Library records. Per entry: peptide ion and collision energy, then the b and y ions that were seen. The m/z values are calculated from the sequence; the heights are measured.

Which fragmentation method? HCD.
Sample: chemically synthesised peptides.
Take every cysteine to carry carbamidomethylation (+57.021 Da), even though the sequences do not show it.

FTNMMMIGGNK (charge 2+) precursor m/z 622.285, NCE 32
147.113 (6909) "y1"
249.123 (5786) "b2"
261.156 (3008) "y2"
318.177 (2920) "y3"
363.166 (7295) "b3"
375.199 (9858) "y4"
488.283 (9844) "y5"
494.207 (2251) "b4"
498.227 (436) "y9 2+"
625.247 (1039) "b5"
750.364 (9219) "y7"
881.404 (7368) "y8"
995.447 (10000) "y9"
1096.495 (3494) "y10"

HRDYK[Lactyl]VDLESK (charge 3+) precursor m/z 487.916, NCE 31
147.113 (3076) "y1"
147.587 (227) "b2 2+"
182.097 (82) "y3 2+"
205.101 (1117) "b3 2+"
234.145 (6177) "y2"
238.639 (56) "y4 2+"
286.632 (423) "b4 2+"
294.167 (455) "b2"
363.187 (446) "y3"
386.690 (5312) "b5 2+"
409.194 (1317) "b3"
436.225 (1429) "b6 2+"
445.745 (62) "y7 2+"
476.271 (1099) "y4"
493.738 (10000) "b7 2+"
550.280 (1350) "b8 2+"
572.258 (1045) "b4"
584.790 (57) "y9 2+"
591.298 (2737) "y5"
614.801 (937) "b9 2+"
658.318 (851) "b10 2+"
662.841 (707) "y10 2+"
690.367 (2291) "y6"
772.374 (1768) "b5"
871.442 (500) "b6"
890.483 (193) "y7"
986.469 (978) "b7"
1099.553 (411) "b8"
1168.573 (34) "y9"

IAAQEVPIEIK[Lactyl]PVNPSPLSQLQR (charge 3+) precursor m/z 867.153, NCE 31
175.119 (1469) "y1"
185.128 (10000) "b2"
256.166 (385) "b3"
303.178 (256) "y2"
384.224 (451) "b4"
416.262 (122) "y3"
421.248 (320) "y7 2+"
464.764 (39) "y8 2+"
513.267 (660) "b5"
544.320 (226) "y4"
570.312 (201) "y10 2+"
612.335 (601) "b6"
631.352 (277) "y5"
668.373 (346) "y12 2+"
768.431 (241) "y13 2+"
822.472 (194) "b8"
841.489 (712) "y7"
928.512 (192) "b17 2+"
928.521 (192) "y8"
951.515 (181) "b9"
1025.574 (1832) "y9"
1028.570 (22) "b19 2+"
1044.097 (76) "y18 2+"
1064.599 (242) "b10"
1139.617 (598) "y10"
1172.647 (124) "y20 2+"
1238.685 (133) "y11"
1264.715 (23) "b11"
1335.738 (1427) "y12"
1535.854 (42) "y13"

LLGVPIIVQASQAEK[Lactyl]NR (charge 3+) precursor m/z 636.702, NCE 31
175.119 (8960) "y1"
227.175 (7681) "b2"
284.197 (5439) "b3"
289.162 (1920) "y2"
383.265 (2352) "b4"
452.728 (197) "y7 2+"
480.318 (1367) "b5"
488.246 (393) "y8 2+"
489.278 (2129) "y3"
552.276 (154) "y9 2+"
593.402 (3901) "b6"
601.810 (110) "y10 2+"
618.321 (10000) "y4"
689.358 (8013) "y5"
706.486 (2493) "b7"
763.420 (815) "y13 2+"
805.555 (139) "b8"
810.472 (82) "b15 2+"
817.416 (2979) "y6"
841.465 (188) "y15 2+"
904.448 (5635) "y7"
933.613 (205) "b9"
975.485 (5601) "y8"
1103.544 (3201) "y9"
1202.612 (2874) "y10"
1290.778 (62) "b13"
1315.696 (1179) "y11"
1428.781 (302) "y12"

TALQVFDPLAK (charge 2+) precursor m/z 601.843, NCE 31
147.113 (1786) "y1"
173.092 (9058) "b2"
218.150 (1664) "y2"
286.176 (1727) "b3"
331.234 (632) "y3"
345.695 (427) "y6 2+"
414.235 (1203) "b4"
428.287 (10000) "y4"
543.314 (1385) "y5"
660.372 (270) "b6"
690.382 (3860) "y6"
775.398 (220) "b7"
789.451 (5562) "y7"
872.451 (45) "b8"
917.509 (2461) "y8"
1030.593 (1672) "y9"
1101.630 (124) "y10"

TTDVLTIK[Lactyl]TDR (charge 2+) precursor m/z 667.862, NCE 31
175.119 (7993) "y1"
203.103 (4700) "b2"
290.146 (660) "y2"
318.130 (7646) "b3"
352.701 (172) "y5 2+"
391.194 (2456) "y3"
403.224 (289) "y6 2+"
417.198 (2196) "b4"
530.282 (544) "b5"
591.310 (4314) "y4"
617.338 (107) "y10 2+"
631.330 (144) "b6"
704.394 (3149) "y5"
744.414 (89) "b7"
805.441 (10000) "y6"
918.525 (9219) "y7"
944.530 (67) "b8"
1017.594 (2285) "y8"
1132.621 (4495) "y9"
1233.668 (43) "y10"

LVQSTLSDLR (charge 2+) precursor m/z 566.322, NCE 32
175.119 (2137) "y1"
213.160 (4219) "b2"
288.203 (9141) "y2"
302.177 (565) "y5 2+"
341.218 (1250) "b3"
352.701 (41) "y6 2+"
403.230 (1223) "y3"
428.250 (367) "b4"
460.246 (442) "y8 2+"
490.262 (4854) "y4"
509.780 (16) "y9 2+"
529.298 (70) "b5"
603.346 (2925) "y5"
642.382 (540) "b6"
704.394 (2961) "y6"
791.426 (8379) "y7"
919.484 (10000) "y8"
957.525 (18) "b9"
1018.553 (473) "y9"

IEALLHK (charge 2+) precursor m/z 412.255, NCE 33
147.113 (1437) "y1"
243.134 (4026) "b2"
284.172 (10000) "y2"
314.171 (2881) "b3"
397.256 (2949) "y3"
427.255 (431) "b4"
510.340 (1301) "y4"
581.377 (6616) "y5"
710.420 (5034) "y6"

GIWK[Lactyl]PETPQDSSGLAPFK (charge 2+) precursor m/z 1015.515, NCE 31
147.113 (1428) "y1"
171.113 (1226) "b2"
294.181 (168) "y2"
357.192 (3188) "b3"
391.234 (1656) "y3"
462.271 (586) "y4"
555.285 (363) "b9 2+"
557.308 (4214) "b4"
573.793 (715) "y11 2+"
575.355 (280) "y5"
624.317 (393) "y12 2+"
632.377 (633) "y6"
654.361 (267) "b5"
656.314 (157) "b11 2+"
699.830 (132) "b12 2+"
719.409 (200) "y7"
728.341 (231) "b13 2+"
737.365 (1129) "y14 2+"
806.441 (787) "y8"
820.402 (299) "b15 2+"
837.423 (2385) "y15 2+"
884.451 (667) "b7"
921.468 (842) "y9"
930.462 (297) "y16 2+"
981.504 (132) "b8"
1049.526 (250) "y10"
1146.579 (2744) "y11"
1224.589 (41) "b10"
1247.627 (1111) "y12"
1376.669 (667) "y13"
1455.675 (586) "b13"
1473.722 (10000) "y14"
1673.838 (44) "y15"
1736.849 (427) "b16"

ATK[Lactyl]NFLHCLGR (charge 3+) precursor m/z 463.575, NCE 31
173.092 (5874) "b2"
175.119 (10000) "y1"
187.108 (797) "b3 2+"
232.140 (2644) "y2"
345.224 (2771) "y3"
373.208 (1307) "b3"
487.251 (72) "b4"
607.803 (365) "b10 2+"
634.320 (1492) "b5"
747.404 (134) "b6"
755.398 (37) "y6"

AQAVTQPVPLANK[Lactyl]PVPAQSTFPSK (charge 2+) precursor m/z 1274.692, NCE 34
200.103 (3835) "b2"
271.140 (7705) "b3"
331.198 (2764) "y3"
370.208 (1815) "b4"
579.314 (1422) "y5"
794.404 (1644) "y7"
962.494 (10000) "y9"
1158.615 (5498) "y11"
1358.731 (2104) "y12"
1472.774 (1245) "y13"
1753.948 (3833) "y16"
1754.980 (3159) "b17"
1950.069 (1331) "y18"

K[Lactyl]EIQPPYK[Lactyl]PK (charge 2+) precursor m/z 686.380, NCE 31
147.113 (2445) "y1"
244.166 (1257) "y2"
330.166 (6133) "b2"
352.703 (67) "y5 2+"
401.229 (845) "y6 2+"
443.250 (4038) "b3"
571.309 (798) "b4"
607.345 (196) "y4"
704.398 (1495) "y5"
765.414 (29) "b6"
801.451 (10000) "y6"
928.477 (151) "b7"
929.509 (612) "y7"
1042.593 (1277) "y8"
1128.594 (42) "b8"
1171.636 (320) "y9"